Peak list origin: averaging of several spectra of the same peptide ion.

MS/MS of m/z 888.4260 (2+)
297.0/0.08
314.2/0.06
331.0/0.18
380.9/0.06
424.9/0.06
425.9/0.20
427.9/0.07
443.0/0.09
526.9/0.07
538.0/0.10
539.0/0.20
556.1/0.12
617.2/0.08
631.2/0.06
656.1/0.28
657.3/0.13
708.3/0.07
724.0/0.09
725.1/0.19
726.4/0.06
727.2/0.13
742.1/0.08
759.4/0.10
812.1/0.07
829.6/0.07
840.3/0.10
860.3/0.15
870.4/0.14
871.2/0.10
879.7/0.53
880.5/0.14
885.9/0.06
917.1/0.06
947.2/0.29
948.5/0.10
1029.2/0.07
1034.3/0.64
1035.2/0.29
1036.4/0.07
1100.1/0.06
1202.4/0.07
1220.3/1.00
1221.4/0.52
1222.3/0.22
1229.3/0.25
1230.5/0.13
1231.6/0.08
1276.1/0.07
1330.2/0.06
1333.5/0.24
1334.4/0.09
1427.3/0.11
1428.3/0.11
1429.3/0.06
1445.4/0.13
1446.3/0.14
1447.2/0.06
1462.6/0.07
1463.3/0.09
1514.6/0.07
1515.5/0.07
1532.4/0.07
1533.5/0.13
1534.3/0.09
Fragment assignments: 297.0 b3-NH3, 331.0 y3, 424.9 b4-H2O, 425.9 b4-NH3, 443.0 b4, 538.0 b5-H2O, 539.0 b5-NH3, 556.1 b5, 725.1 b6-NH3, 742.1 b6, 759.4 y7, 812.1 b7-NH3, 860.3 y8, 879.7 p-H2O^2, 947.2 y9, 1034.3 y10, 1035.2 y10 isotope, 1202.4 y11-H2O, 1220.3 y11, 1221.4 y11 isotope, 1333.5 y12, 1334.4 y12 isotope, 1445.4 b13, 1446.3 b13 isotope, 1462.6 y13, 1514.6 b14-H2O, 1532.4 b14, 1533.5 y14, 1534.3 y14 isotope
Matches:
1. QNAEIWSSTEEAVSPK 99%
Theoretical neutral mass: 1774.8374 Da | Matched intensity: 63% | Bonds covered: 10 of 15 | Species: Rattus norvegicus | Order not shown by the fragments: Q1-N2, E10-V13, P15-K16

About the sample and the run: organism=Rattus norvegicus. Fragmented by CID. MS2 resolution: low (0.5 m/z tolerance).